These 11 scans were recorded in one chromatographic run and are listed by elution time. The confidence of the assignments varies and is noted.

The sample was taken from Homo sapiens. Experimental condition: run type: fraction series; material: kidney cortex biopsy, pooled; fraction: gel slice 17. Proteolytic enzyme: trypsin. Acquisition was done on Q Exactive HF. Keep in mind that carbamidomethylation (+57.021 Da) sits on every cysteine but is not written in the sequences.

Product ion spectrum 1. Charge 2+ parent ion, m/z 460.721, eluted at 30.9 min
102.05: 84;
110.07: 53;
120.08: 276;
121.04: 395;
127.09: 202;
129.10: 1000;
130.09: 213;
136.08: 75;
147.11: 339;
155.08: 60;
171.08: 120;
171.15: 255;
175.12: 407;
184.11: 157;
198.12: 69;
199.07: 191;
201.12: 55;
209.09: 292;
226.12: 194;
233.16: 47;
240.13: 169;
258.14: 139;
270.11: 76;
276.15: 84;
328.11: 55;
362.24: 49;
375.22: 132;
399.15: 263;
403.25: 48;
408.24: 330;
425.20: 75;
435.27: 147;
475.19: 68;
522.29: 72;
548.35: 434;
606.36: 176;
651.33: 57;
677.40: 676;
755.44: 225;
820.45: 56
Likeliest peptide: (+26)-AGDEFVEK (highly likely)
Theoretical neutral mass: 919.4287 Da | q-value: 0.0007
Peak labels: 102.05 Imm-E; 120.08 Imm-F; 127.09 a2+; 129.10 y1-H2O+; 130.09 y1-NH3+; 147.11 y1+; 155.08 b2+; 258.14 y2-H2O+; 270.11 b3+; 276.15 y2+; 375.22 y3+; 399.15 b4+; 522.29 y4+; 651.33 y5+

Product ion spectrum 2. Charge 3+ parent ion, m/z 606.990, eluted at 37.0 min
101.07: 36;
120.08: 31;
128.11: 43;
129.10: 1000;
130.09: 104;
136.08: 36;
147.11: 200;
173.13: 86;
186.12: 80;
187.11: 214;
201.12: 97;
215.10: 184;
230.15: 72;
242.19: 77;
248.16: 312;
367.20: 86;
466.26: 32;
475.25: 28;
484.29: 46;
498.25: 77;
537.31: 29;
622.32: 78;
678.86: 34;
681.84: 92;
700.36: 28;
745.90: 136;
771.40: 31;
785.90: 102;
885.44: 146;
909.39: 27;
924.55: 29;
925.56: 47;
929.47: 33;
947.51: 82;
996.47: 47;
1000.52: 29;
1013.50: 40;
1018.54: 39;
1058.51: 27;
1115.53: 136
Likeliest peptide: DVLKGESAASEIRVDTK with an M+1 precursor (almost certain)
Theoretical neutral mass: 1816.9531 Da | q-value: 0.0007
Peak labels: 129.10 y1-H2O+; 130.09 y1-NH3+; 147.11 y1+; 187.11 a2+; 215.10 b2+; 230.15 y2-H2O+; 248.16 y2+; 484.29 int. IRVD; 678.86 b13++; 681.84 y13++; 745.90 y14++; 785.90 b15++; 947.51 y8+; 1000.52 y9-H2O+; 1018.54 y9+

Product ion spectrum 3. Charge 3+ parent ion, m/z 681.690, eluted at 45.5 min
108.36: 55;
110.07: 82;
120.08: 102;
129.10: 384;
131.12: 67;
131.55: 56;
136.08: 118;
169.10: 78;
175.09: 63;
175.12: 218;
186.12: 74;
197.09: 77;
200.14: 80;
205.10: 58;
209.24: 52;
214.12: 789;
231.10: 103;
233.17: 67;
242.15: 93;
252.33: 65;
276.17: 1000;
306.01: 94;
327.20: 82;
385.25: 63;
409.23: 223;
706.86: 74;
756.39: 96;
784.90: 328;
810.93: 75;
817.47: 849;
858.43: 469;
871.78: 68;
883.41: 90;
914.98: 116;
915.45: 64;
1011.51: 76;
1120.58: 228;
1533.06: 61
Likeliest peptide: VNIFGVESGKKEYSLDTR with an M+1 precursor (almost certain)
Theoretical neutral mass: 2041.0480 Da | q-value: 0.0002
Peak labels: 120.08 Imm-F; 136.08 Imm-Y; 175.12 y1+; 186.12 a2+; 197.09 b2-NH3+; 205.10 int. FG; 214.12 b2+; 276.17 y2+; 327.20 b3+; 706.86 y12++; 756.39 y13++; 784.90 y14++; 858.43 y15++; 883.41 y7+; 914.98 y16++; 1011.51 y8+

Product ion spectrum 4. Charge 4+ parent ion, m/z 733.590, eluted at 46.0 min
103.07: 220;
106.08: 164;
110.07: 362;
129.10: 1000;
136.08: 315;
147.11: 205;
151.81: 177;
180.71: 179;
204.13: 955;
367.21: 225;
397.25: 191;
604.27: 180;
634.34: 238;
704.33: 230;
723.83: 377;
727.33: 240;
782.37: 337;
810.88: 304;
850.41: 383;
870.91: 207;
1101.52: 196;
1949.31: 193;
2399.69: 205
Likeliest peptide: SLGHACIRFDYSGVGSSDGNSEESTLGK with an M+1 precursor (more likely than not); alternatively SLGHACIRFDYSGVGSSDGN(deam)SEESTLGK (less likely)
Peak labels under the best match: 110.07 Imm-H; 129.10 y1-H2O+; 136.08 Imm-Y; 147.11 y1+; 204.13 y2+; 634.34 y6+; 704.33 b12++; 723.83 b13-H2O++; 782.37 b14++; 810.88 b15++; 850.41 y8+

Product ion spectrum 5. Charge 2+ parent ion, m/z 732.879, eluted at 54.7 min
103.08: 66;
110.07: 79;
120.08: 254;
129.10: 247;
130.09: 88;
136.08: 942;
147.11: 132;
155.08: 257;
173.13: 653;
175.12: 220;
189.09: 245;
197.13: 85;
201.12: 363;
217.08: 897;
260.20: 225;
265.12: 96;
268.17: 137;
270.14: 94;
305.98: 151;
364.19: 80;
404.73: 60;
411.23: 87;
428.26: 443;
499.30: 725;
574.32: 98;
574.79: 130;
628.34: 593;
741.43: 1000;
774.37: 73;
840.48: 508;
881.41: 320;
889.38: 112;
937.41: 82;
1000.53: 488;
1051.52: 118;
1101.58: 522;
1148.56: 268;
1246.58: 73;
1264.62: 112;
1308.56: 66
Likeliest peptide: SLYTCVLEAPVGR (almost certain)
Theoretical neutral mass: 1463.7443 Da | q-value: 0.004
Peak labels: 136.08 Imm-Y; 173.13 a2+; 175.12 y1+; 197.13 int. PV; 201.12 b2+; 265.12 int. YT; 268.17 int. APV; 364.19 b3+; 411.23 y4-NH3+; 428.26 y4+; 499.30 y5+; 628.34 y6+; 741.43 y7+; 1000.53 y9+; 1101.58 y10+; 1264.62 y11+

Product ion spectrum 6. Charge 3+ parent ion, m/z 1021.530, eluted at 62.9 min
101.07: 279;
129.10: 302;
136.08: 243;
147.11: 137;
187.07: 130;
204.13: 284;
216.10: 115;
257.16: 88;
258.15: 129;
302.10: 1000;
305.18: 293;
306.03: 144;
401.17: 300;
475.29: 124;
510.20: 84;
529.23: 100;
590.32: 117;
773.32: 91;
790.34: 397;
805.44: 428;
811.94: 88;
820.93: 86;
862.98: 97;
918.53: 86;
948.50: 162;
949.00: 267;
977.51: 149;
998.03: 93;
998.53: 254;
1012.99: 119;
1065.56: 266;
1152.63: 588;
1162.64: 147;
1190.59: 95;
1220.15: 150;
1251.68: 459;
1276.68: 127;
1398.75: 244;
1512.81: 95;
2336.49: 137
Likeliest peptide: MSQYLDSLKVGDVVEFRGPSGLLTYTGK with an M+2 precursor (highly likely)
Theoretical neutral mass: 3059.5638 Da | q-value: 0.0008
Peak labels: 101.07 Imm-Q; 129.10 y1-H2O+; 136.08 Imm-Y; 147.11 y1+; 204.13 y2+; 305.18 y3+; 510.20 b4+; 948.50 y18++; 949.00 y18++ M+1; 998.03 y19++; 998.53 y19++ M+1; 1012.99 b18++

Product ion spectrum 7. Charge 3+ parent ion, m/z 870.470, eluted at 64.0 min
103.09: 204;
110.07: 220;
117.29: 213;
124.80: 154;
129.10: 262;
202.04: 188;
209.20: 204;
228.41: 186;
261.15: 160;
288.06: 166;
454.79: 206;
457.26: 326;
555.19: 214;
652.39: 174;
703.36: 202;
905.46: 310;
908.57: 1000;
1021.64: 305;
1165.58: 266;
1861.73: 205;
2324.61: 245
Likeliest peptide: KKNVEPFTSVLSLPYPFASEINK with an M+1 precursor (less likely); alternatively KKN(deam)VEPFTSVLSLPYPFASEINK (less likely)
Peak labels under the best match: 129.10 b2++; 261.15 y2+; 905.46 y8+; 1165.58 y10+

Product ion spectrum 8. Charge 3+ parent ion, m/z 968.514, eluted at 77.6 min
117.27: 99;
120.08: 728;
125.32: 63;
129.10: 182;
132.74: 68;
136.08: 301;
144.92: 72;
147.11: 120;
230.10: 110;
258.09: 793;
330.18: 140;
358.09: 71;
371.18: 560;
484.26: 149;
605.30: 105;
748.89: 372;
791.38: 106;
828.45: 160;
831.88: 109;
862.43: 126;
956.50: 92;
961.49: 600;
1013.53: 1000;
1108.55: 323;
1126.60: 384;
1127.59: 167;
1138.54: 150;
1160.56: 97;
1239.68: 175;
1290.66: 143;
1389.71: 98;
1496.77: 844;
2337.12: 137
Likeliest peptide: GLYGIKDDVFLSVPCILGQN(-nh3)GISDLVK (less likely)
Peak labels: 120.08 Imm-F; 129.10 y1-H2O+; 136.08 Imm-Y; 147.11 y1+; 230.10 int. PC-CO; 258.09 int. PC; 371.18 int. PCI; 484.26 int. PCIL; 748.89 y14++; 828.45 y8+; 862.43 b8+; 956.50 y9+; 961.49 b9+; 1013.53 y10+; 1108.55 b10+; 1126.60 y11+; 1127.59 y21-H2O++; 1239.68 y12+; 1290.66 b12-H2O+; 1389.71 b13-H2O+; 1496.77 y14+

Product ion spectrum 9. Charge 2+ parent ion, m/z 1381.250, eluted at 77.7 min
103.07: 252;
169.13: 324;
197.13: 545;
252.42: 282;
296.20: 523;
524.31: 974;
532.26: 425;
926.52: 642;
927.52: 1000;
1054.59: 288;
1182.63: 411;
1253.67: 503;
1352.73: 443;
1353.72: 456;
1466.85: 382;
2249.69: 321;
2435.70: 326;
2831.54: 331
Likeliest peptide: DIPVVIDADGLWLVAQQPALIHGYR with an M+2 precursor (highly likely)
Theoretical neutral mass: 2758.4806 Da | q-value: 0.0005
Peak labels: 169.13 int. PV-CO; 197.13 int. PV; 296.20 int. PVV; 524.31 b5+; 532.26 y4+; 926.52 y8+; 927.52 y8+ M+1; 1182.63 y10+; 1253.67 y11+; 1352.73 y12+

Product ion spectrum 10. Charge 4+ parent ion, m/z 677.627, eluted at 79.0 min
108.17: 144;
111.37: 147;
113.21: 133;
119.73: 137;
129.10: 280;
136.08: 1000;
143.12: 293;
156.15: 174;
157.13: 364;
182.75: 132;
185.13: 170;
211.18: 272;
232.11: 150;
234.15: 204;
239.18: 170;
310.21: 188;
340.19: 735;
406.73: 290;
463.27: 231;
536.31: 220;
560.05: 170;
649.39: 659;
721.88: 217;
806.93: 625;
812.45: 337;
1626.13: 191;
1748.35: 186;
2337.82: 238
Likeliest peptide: (+26)-IVAPELYIAVGISGAIQHLAGMKDSK (about even)
Peak labels: 129.10 y1-H2O+; 136.08 Imm-Y; 157.13 int. IA-CO; 185.13 int. IA; 211.18 a2+; 234.15 y2+; 239.18 b2+; 310.21 b3+; 340.19 int. PEL; 536.31 b5+; 649.39 b6+; 721.88 y14++; 806.93 y16++; 812.45 b7+

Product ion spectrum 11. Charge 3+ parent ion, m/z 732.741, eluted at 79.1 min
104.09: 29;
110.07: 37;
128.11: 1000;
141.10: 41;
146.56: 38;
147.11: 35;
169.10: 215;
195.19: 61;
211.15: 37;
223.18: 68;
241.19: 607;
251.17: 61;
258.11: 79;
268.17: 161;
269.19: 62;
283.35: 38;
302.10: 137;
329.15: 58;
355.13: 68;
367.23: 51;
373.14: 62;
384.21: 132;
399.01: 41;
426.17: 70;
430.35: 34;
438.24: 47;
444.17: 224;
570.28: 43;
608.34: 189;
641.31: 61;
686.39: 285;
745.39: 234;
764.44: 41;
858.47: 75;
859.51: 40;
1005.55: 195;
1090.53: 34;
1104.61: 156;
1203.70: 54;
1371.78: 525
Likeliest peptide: (ac)-LLDGEAALPAVVFLHGLFGSK (highly likely)
Theoretical neutral mass: 2195.1990 Da | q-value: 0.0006
Peak labels: 110.07 Imm-H; 128.11 a1+; 141.10 int. PA-CO; 147.11 y1+; 169.10 int. PA; 241.19 a2+; 251.17 b2-H2O+; 258.11 int. GEA; 268.17 int. PAV; 269.19 b2+; 302.10 int. DGE; 329.15 int. GEAA; 367.23 int. PAVV; 373.14 int. DGEA; 384.21 b3+; 438.24 y4+; 570.28 b5+; 608.34 y6+; 641.31 b6+; 686.39 y13++; 745.39 y7+; 858.47 y8+; 1005.55 y9+; 1104.61 y10+; 1203.70 y11+; 1371.78 y13+